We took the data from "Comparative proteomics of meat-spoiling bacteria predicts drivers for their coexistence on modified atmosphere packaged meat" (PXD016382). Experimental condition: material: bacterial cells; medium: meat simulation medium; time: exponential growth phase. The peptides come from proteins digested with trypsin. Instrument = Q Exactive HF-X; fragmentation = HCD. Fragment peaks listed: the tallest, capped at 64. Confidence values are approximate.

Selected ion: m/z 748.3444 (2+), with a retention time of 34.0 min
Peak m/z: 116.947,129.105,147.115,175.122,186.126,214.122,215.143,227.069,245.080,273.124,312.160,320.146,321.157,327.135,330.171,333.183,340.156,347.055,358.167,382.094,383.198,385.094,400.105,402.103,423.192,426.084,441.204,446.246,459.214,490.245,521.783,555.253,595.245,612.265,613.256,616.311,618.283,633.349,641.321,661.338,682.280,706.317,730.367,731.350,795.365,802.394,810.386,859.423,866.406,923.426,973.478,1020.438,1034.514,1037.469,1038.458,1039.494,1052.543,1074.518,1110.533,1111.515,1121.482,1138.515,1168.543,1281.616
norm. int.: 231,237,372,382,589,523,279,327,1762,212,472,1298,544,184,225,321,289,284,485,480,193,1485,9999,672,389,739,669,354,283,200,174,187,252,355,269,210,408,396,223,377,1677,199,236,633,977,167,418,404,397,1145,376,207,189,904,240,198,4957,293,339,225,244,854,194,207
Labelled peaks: [(129.105, "y1-H2O"), (147.115, "y1"), (227.069, "b2-H2O"), (245.080, "b2"), (273.124, "int. TNG"), (330.171, "a3"), (333.183, "y3"), (340.156, "b3-H2O"), (358.167, "b3"), (441.204, "b4-H2O"), (459.214, "b4"), (555.253, "b5-H2O"), (595.245, "y5"), (612.265, "b6-H2O"), (613.256, "b6-NH3"), (618.283, "y6-CH4SO"), (682.280, "y6"), (795.365, "y7"), (859.423, "y9-CH4SO"), (866.406, "y8"), (923.426, "y9"), (973.478, "y10-CH4SO"), (1020.438, "y10-NH3"), (1037.469, "y10"), (1074.518, "y11-CH4SO"), (1121.482, "y11-NH3"), (1138.515, "y11")]
Plausible peptides:
  EDITNGAISM(ox)N(deam)GEK (98%)
PTMs: oxidation on M10 and deamidation on N11
Molecular formula: C59H98N16O27S
Theoretical neutral mass: 1494.6508 Da
Backbone bonds with an ion: 10 of 13
From protein: Tyrosine--tRNA ligase (tyrS, A0AAW9JQI6)
Residues the ladder does not order: E1-D2, M10-N11, G12-E13